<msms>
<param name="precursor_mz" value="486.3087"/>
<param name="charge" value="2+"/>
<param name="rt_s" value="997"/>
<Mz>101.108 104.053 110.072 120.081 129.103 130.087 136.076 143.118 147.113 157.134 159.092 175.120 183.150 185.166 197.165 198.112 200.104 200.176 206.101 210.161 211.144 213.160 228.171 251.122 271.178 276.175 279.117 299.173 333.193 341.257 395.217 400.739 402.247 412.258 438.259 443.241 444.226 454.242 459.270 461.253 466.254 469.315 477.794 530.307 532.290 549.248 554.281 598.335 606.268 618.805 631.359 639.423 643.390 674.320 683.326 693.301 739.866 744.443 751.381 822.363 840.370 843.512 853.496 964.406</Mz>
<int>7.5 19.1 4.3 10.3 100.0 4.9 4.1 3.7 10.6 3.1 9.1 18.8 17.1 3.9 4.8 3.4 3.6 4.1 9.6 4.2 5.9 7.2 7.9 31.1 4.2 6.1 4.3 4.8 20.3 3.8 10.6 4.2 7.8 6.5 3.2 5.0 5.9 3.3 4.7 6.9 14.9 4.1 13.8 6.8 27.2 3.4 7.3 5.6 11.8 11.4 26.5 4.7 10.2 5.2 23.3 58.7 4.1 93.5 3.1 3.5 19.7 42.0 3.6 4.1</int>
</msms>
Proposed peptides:
#1 KVLVAQWK (near certain)
Mods: none; Formula: C47H78N12O10; Monoisotopic mass: 970.5964 Da; Backbone bonds with an ion: 7 of 7; Protein match: DSBA-like thioredoxin domain protein (DVU_0034, Q72G27); Position in protein: 68-75; Neutral mass: 970.603 Da
Peak labels:
* 129.103 = y1-H2O
* 744.443 = y6
* 843.512 = y7
* 532.290 = y4
* 631.359 = y5
* 333.193 = y2
* 477.794 = prec-NH3^2
* 147.113 = y1
* 159.092 = imm. W
* 228.171 = b2
* 101.108 = a1
* 461.253 = y3
* 412.258 = LVAQ internal
* 444.226 = y3-NH3
* 211.144 = b2-NH3
* 443.241 = y3-H2O
* 130.087 = y1-NH3
* 299.173 = VAQ internal
* 639.423 = b6
* 210.161 = b2-H2O
* 200.176 = a2
* 341.257 = b3
Apparently also in the isolation window: MFSGMQDR [z=2] - y1 175.120, b2 279.117, y4 549.248, y5 606.268, y6 693.301, y7 840.370

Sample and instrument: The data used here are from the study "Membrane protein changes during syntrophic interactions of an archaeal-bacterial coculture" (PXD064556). The study's record names Nitratidesulfovibrio vulgaris str. Hildenborough and Methanococcus maripaludis S2. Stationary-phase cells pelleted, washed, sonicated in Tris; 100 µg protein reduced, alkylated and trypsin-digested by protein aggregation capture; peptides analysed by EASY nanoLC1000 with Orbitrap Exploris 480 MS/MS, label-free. The sample: material: whole cells; medium: CCMA medium, anaerobic, 37 °C; time: stationary phase. The peptides result from digestion with trypsin. Run on Orbitrap Exploris 480, fragmented with HCD.